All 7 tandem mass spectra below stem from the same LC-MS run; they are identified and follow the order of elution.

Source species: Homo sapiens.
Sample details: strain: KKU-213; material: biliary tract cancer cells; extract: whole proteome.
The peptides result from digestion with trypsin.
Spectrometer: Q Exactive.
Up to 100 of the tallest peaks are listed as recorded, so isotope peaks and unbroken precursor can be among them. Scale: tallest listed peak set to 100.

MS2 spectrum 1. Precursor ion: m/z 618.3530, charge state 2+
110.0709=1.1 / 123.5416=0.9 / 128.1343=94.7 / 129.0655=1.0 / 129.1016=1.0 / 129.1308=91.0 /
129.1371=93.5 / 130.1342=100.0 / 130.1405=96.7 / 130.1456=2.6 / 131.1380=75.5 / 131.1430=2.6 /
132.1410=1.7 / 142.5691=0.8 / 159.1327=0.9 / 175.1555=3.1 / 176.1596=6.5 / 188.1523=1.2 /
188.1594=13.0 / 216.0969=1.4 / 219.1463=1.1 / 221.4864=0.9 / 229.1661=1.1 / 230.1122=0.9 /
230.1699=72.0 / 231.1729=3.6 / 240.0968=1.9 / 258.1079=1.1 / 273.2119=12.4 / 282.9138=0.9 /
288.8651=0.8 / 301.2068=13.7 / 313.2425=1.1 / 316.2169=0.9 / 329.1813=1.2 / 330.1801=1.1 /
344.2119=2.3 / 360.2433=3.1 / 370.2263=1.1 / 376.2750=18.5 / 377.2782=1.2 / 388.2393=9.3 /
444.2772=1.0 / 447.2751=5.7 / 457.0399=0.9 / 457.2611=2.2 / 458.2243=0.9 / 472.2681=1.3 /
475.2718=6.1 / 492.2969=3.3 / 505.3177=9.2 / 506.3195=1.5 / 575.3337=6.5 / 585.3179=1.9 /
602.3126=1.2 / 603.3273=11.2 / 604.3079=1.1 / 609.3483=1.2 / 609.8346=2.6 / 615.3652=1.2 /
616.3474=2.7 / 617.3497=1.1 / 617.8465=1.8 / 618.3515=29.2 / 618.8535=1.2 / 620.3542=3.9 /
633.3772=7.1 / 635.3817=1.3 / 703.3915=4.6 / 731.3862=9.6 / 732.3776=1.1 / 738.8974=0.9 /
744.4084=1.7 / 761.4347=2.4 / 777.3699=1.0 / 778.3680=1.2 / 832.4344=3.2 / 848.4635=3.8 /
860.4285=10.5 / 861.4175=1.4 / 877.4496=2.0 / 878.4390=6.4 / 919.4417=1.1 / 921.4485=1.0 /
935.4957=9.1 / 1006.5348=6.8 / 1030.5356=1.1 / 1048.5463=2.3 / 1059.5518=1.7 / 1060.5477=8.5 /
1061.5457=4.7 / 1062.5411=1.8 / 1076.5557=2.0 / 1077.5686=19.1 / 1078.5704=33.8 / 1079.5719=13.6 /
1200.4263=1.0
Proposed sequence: [+229.1629]-ASSQQEK[+229.1629]
Confidence: confident, 99%
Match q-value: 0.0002
Observed mass: 1234.691 Da
Annotated peaks: 130.1342 tag reporter, 130.1405 tag reporter, 128.1343 tag reporter, 129.1371 tag reporter, 129.1308 tag reporter, 131.1380 tag reporter, 230.1699 tag ion, 618.3515 precursor²⁺, 376.2750 y1, 301.2068 b1, 273.2119 a1, 603.3273 b4, 860.4285 b6, 731.3862 b5, 388.2393 b2, 505.3177 y2, 935.4957 y6, 633.3772 y3, 575.3337 a4, 475.2718 b3, 447.2751 a3, 703.3915 a5, 848.4635 y5, 231.1729 tag ion+i, 832.4344 a6, 360.2433 a2, 616.3474 y3-NH3, 609.8346 precursor-NH3²⁺, 130.1456 tag reporter, 131.1430 tag reporter, 761.4347 y4, 457.2611 b3-H2O, 585.3179 b4-H2O, 744.4084 y4-NH3, 132.1410 tag reporter+i, 506.3195 y2+i, 377.2782 y1+i, 618.8535 precursor²⁺+i, 609.3483 precursor-H2O²⁺, 615.3652 y3-H2O, 370.2263 b2-H2O, 617.3497 y3-NH3+i

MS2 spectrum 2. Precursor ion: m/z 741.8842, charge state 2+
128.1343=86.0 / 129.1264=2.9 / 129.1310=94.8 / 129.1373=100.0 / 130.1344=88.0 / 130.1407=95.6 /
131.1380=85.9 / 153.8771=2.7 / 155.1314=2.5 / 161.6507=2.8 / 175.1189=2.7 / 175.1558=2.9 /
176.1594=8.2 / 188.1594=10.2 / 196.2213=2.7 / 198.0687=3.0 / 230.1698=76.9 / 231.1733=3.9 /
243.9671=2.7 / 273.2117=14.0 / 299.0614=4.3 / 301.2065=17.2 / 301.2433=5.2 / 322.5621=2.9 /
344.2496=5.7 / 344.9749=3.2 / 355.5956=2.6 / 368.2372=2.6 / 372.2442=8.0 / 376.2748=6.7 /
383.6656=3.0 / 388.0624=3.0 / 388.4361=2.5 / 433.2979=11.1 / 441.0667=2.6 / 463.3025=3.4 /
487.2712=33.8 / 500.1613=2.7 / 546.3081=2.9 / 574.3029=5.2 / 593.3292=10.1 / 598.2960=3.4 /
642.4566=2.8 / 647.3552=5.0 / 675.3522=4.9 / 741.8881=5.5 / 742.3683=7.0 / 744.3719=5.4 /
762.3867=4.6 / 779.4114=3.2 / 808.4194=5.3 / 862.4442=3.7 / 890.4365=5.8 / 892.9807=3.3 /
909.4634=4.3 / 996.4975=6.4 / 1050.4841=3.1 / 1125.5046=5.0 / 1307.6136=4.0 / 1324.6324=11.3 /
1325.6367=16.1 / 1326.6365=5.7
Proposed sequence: [+229.1629]-AADSTSQC[+57.0215]GK[+229.1629]
Confidence: confident, 99%
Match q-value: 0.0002
Observed mass: 1481.754 Da
Annotated peaks: 129.1373 tag reporter, 130.1407 tag reporter, 129.1310 tag reporter, 130.1344 tag reporter, 128.1343 tag reporter, 131.1380 tag reporter, 230.1698 tag ion, 487.2712 b3, 301.2065 b1, 273.2117 a1, 433.2979 y2, 593.3292 y3, 372.2442 b2, 376.2748 y1, 996.4975 y7, 890.4365 b7, 344.2496 a2, 741.8881 precursor²⁺, 744.3719 b6-H2O, 808.4194 y5, 574.3029 b4, 647.3552 a5, 675.3522 b5, 762.3867 b6, 909.4634 y6, 231.1733 tag ion+i, 862.4442 a7, 1050.4841 b8, 546.3081 a4, 129.1264 tag reporter

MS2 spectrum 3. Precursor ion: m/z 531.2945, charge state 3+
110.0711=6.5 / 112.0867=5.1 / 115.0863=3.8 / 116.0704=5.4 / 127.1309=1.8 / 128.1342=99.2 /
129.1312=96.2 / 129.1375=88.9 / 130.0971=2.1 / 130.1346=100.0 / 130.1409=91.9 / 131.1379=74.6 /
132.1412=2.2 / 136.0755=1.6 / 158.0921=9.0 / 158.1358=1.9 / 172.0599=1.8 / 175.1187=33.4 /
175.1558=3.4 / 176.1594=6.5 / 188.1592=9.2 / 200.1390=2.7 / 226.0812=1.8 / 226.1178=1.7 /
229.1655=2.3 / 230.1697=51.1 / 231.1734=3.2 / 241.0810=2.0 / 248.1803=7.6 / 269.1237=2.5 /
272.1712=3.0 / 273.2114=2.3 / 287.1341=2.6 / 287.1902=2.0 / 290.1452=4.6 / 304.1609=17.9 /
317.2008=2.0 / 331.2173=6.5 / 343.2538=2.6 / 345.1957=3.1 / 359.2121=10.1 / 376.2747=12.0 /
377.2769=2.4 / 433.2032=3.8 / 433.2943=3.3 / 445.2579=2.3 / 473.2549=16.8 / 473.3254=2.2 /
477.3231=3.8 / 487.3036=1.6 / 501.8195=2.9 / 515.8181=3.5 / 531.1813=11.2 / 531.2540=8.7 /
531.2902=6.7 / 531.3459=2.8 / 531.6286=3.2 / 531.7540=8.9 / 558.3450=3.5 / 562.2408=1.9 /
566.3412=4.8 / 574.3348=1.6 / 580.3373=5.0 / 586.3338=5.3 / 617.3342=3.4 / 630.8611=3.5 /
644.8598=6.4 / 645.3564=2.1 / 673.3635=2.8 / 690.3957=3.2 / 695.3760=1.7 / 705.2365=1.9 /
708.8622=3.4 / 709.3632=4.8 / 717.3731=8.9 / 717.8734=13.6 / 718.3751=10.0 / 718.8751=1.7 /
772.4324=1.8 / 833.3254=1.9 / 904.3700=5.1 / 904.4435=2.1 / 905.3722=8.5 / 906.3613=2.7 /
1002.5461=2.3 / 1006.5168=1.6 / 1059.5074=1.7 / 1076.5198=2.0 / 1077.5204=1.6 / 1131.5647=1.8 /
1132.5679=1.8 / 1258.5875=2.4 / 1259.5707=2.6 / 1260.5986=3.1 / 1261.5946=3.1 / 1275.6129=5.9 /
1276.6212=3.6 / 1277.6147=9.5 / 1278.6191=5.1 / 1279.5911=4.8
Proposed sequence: [+229.1629]-ENISK[+229.1629]EEER
Confidence: confident, 99%
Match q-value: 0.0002
Observed mass: 1590.862 Da
Annotated peaks: 130.1346 tag reporter, 128.1342 tag reporter, 129.1312 tag reporter, 130.1409 tag reporter, 129.1375 tag reporter, 131.1379 tag reporter, 230.1697 tag ion, 175.1187 y1, 304.1609 y2, 473.2549 b2, 359.2121 b1, 158.0921 y1-NH3, 531.2902 precursor³⁺, 331.2173 a1, 644.8598 b7²⁺, 586.3338 b3, 112.0867 imm(R-NH3), 580.3373 b6²⁺, 433.2032 y3, 558.3450 a3, 515.8181 b5²⁺, 617.3342 y8²⁺, 531.6286 precursor³⁺+i, 231.1734 tag ion+i, 673.3635 b4, 287.1341 y2-NH3, 445.2579 a2, 132.1412 tag reporter+i, 645.3564 b7²⁺+i, 562.2408 y4, 127.1309 tag reporter, 574.3348 int SK[+229.1629]E

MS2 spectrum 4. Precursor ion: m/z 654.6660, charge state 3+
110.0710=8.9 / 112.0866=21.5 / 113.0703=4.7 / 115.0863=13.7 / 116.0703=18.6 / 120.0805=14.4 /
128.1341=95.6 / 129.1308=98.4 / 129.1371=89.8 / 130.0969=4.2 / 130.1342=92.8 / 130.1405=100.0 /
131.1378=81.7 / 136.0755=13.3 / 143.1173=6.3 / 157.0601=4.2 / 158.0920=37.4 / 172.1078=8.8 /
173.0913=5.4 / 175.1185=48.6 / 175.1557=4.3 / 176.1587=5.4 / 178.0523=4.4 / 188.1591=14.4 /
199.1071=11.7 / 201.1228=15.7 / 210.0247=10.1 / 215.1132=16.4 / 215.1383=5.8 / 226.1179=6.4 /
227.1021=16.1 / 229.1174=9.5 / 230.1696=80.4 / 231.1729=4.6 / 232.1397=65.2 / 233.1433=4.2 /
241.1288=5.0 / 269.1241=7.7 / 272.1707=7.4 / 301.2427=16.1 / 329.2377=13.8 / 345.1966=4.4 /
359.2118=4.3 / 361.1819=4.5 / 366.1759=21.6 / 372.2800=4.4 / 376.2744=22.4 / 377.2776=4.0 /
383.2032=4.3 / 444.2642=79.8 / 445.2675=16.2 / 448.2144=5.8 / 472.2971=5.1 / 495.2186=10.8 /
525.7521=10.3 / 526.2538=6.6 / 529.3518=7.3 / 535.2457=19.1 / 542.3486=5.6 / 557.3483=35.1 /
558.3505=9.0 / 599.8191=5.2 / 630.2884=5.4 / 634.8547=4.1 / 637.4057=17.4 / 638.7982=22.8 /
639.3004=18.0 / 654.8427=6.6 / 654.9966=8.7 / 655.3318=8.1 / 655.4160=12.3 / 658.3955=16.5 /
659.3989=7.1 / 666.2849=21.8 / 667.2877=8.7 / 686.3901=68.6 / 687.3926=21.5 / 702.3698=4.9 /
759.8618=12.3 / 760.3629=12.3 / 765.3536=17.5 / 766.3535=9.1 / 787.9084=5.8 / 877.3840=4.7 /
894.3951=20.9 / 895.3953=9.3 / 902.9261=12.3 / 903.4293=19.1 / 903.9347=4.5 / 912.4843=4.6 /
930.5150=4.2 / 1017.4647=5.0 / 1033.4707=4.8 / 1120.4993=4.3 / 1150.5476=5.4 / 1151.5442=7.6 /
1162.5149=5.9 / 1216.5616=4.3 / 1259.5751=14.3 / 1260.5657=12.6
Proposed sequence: [+229.1629]-VDLEPEREVMSSEGR
Confidence: confident, 99%
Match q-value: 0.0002
Observed mass: 1960.976 Da
Annotated peaks: 130.1405 tag reporter, 129.1308 tag reporter, 128.1341 tag reporter, 130.1342 tag reporter, 129.1371 tag reporter, 131.1378 tag reporter, 230.1696 tag ion, 444.2642 b2, 686.3901 b4, 232.1397 y2, 175.1185 y1, 158.0920 y1-NH3, 557.3483 b3, 638.7982 y11²⁺, 666.2849 y6, 112.0866 imm(R-NH3), 687.3926 b4+i, 894.3951 y8, 535.2457 y5, 639.3004 y11²⁺+i, 765.3536 y7, 658.3955 a4, 215.1132 y2-NH3, 445.2675 b2+i, 227.1021 int EP, 301.2427 a1, 201.1228 int DL-CO, 1259.5751 y11-NH3, 329.2377 b1, 759.8618 y13²⁺, 760.3629 y13²⁺+i, 199.1071 int EP-CO, 525.7521 y9²⁺, 229.1174 int DL, 895.3953 y8+i, 766.3535 y7+i, 558.3505 b3+i, 667.2877 y6+i, 529.3518 a3, 659.3989 a4+i, 526.2538 y9²⁺+i, 1162.5149 y10-NH3, 448.2144 y4, 630.2884 y11-NH3²⁺, 1033.4707 y9-NH3, 231.1729 tag ion+i, 912.4843 b6, 361.1819 y3, 383.2032 int PER, 233.1433 y2+i

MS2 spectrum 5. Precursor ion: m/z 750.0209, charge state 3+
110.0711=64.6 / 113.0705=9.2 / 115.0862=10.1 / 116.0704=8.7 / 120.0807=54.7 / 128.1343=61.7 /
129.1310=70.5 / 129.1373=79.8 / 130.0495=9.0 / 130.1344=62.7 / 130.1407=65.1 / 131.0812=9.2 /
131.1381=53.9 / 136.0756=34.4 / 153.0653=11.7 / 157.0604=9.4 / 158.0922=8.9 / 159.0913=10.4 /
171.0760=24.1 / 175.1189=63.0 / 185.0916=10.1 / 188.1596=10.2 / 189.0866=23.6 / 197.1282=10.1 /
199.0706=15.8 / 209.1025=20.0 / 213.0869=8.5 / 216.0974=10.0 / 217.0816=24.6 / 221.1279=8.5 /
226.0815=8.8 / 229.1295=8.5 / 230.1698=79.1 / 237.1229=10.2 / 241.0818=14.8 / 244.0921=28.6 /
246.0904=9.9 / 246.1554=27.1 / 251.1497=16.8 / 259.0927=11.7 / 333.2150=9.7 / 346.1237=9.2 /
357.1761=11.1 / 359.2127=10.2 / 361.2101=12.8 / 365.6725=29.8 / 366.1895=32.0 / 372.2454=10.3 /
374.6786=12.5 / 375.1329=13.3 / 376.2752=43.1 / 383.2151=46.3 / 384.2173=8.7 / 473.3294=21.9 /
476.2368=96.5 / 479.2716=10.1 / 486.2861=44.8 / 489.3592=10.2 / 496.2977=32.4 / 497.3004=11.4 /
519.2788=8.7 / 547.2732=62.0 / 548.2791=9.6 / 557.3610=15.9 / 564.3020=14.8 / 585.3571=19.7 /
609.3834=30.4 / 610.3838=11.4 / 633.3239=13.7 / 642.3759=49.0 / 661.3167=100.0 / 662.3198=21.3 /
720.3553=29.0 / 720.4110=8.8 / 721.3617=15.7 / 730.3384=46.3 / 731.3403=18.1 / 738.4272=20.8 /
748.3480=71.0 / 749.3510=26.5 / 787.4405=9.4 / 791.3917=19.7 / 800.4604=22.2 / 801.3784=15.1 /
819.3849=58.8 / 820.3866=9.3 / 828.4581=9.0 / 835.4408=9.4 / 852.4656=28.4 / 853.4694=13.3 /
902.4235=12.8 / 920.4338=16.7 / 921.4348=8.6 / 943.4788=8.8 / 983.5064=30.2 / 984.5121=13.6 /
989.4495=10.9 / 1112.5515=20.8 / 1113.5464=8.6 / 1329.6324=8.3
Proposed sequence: [+229.1629]-MDANSATSEEMNEIIHAR
Confidence: confident, 99%
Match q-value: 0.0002
Observed mass: 2247.041 Da
Annotated peaks: 661.3167 b4, 476.2368 b2, 129.1373 tag reporter, 230.1698 tag ion, 748.3480 b5, 129.1310 tag reporter, 130.1407 tag reporter, 110.0711 imm(H), 175.1189 y1, 130.1344 tag reporter, 547.2732 b3, 128.1343 tag reporter, 819.3849 b6, 131.1381 tag reporter, 383.2151 y3, 730.3384 b5-H2O, 496.2977 y4, 366.1895 y3-NH3, 609.3834 y5, 983.5064 y8, 720.3553 a5, 244.0921 int NE, 852.4656 y7, 246.1554 y2, 749.3510 b5+i, 217.0816 int SE, 171.0760 int TS-H2O, 189.0866 int TS, 662.3198 b4+i, 1112.5515 y9, 738.4272 y6, 209.1025 int HA, 791.3917 a6, 731.3403 b5-H2O+i, 251.1497 int IH, 920.4338 b7, 199.0706 int SE-H2O, 721.3617 a5+i, 801.3784 b6-H2O, 241.0818 int EE-H2O, 633.3239 a4, 984.5121 y8+i, 375.1329 int EMN, 853.4694 y7+i, 902.4235 b7-H2O, 361.2101 b1, 259.0927 int EE, 610.3838 y5+i, 497.3004 y4+i, 357.1761 int NEI, 989.4495 b8-H2O, 479.2716 y4-NH3, 216.0974 int NE-CO, 246.0904 int MN, 333.2150 a1, 548.2791 b3+i, 835.4408 y7-NH3, 820.3866 b6+i, 346.1237 int SEE, 158.0922 y1-NH3, 720.4110 y6-H2O, 226.0815 int NE-H2O, 519.2788 a3, 384.2173 y3+i, 1113.5464 y9+i, 921.4348 b7+i, 229.1295 y2-NH3

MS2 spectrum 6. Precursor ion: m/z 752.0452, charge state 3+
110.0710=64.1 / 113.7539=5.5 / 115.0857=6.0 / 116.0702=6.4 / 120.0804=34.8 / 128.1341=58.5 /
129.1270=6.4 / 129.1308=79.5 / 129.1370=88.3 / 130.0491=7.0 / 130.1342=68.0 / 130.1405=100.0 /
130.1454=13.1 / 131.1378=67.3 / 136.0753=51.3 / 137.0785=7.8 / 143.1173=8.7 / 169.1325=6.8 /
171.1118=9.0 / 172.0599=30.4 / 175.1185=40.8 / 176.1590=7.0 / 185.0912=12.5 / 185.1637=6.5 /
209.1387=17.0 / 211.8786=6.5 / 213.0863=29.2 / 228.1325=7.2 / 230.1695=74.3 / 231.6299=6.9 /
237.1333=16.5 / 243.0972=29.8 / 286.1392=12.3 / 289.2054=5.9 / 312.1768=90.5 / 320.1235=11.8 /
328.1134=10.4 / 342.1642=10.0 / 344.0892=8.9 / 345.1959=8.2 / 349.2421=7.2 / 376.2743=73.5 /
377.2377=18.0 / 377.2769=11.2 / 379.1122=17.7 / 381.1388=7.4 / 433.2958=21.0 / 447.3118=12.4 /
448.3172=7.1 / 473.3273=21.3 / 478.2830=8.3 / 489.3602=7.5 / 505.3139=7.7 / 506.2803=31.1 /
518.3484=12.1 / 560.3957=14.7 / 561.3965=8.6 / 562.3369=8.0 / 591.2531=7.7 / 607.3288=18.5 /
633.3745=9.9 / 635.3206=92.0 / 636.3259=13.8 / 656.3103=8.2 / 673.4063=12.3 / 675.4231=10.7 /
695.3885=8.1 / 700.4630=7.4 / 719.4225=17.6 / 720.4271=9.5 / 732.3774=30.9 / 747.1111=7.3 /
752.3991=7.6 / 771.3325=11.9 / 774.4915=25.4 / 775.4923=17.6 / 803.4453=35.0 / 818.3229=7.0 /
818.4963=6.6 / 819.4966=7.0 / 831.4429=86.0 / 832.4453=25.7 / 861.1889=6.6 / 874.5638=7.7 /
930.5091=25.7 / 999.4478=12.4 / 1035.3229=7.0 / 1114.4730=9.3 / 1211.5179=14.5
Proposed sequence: [+229.1629]-FEEPVVLPDLDDQTDHR
Confidence: confident, 99%
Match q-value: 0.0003
Observed mass: 2253.114 Da
Annotated peaks: 130.1405 tag reporter, 635.3206 b3, 312.1768 y2, 129.1370 tag reporter, 831.4429 b5, 129.1308 tag reporter, 230.1695 tag ion, 130.1342 tag reporter, 131.1378 tag reporter, 110.0710 imm(H), 128.1341 tag reporter, 175.1185 y1, 803.4453 a5, 120.0804 imm(F), 506.2803 b2, 732.3774 b4, 213.0863 int PD, 832.4453 b5+i, 930.5091 b6, 607.3288 a3, 377.2377 b1, 1211.5179 y10, 636.3259 b3+i, 130.1454 tag reporter, 185.0912 int PD-CO, 999.4478 y8, 771.3325 y6, 1114.4730 y9, 478.2830 a2, 656.3103 y5, 349.2421 a1, 129.1270 tag reporter

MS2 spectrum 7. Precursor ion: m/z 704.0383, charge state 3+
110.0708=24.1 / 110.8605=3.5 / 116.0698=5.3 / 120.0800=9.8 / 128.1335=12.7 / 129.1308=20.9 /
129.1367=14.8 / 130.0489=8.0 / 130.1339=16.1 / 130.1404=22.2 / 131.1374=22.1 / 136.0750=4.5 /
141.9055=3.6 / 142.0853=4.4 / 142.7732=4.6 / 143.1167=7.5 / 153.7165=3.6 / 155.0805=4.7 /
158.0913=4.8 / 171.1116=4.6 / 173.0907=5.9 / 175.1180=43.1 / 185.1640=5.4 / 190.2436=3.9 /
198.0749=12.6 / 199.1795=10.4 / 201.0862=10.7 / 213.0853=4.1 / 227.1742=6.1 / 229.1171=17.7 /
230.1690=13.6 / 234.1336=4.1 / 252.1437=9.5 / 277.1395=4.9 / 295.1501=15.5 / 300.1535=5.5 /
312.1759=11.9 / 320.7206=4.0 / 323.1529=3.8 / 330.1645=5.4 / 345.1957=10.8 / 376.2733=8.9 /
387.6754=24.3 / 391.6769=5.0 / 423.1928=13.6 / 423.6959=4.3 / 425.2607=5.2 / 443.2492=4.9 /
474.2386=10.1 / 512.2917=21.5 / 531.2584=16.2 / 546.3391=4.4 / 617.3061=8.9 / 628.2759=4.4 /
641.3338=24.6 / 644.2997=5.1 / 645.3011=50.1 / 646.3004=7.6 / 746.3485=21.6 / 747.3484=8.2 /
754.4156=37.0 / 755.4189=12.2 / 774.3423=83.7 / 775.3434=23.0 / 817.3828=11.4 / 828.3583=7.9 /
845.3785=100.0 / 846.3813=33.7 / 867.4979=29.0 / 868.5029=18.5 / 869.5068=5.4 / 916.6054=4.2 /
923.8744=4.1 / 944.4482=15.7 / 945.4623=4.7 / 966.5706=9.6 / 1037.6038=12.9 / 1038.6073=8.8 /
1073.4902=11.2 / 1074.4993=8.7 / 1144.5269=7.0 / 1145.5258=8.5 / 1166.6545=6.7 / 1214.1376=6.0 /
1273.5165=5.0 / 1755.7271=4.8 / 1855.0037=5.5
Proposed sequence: [+229.1629]-DEGNEAVEAVLLESIHR
Confidence: confident, 99%
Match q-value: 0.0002
Observed mass: 2109.093 Da
Annotated peaks: 845.3785 b6, 774.3423 b5, 645.3011 b4, 175.1180 y1, 754.4156 y6, 846.3813 b6+i, 867.4979 y7, 641.3338 y5, 110.0708 imm(H), 775.3434 b5+i, 130.1404 tag reporter, 131.1374 tag reporter, 746.3485 a5, 512.2917 y4, 129.1308 tag reporter, 868.5029 y7+i, 229.1171 int VE, 531.2584 b3, 130.1339 tag reporter, 944.4482 b7, 295.1501 y2-NH3, 129.1367 tag reporter, 230.1690 tag ion, 1037.6038 y9, 128.1335 tag reporter, 755.4189 y6+i, 312.1759 y2, 817.3828 a6, 1073.4902 b8, 345.1957 b1, 201.0862 int EA, 199.1795 int LL-CO, 474.2386 b2, 966.5706 y8, 617.3061 a4, 1038.6073 y9+i, 1074.4993 b8+i, 1145.5258 b9+i, 747.3484 a5+i, 828.3583 b6-NH3, 646.3004 b4+i, 143.1167 int AV-CO, 1144.5269 b9, 1166.6545 y10, 227.1742 int LL, 173.0907 int EA-CO, 300.1535 int EAV, 869.5068 y7+2i, 330.1645 int LES, 425.2607 y3, 443.2492 int LLES, 158.0913 y1-NH3, 171.1116 int AV, 628.2759 b4-NH3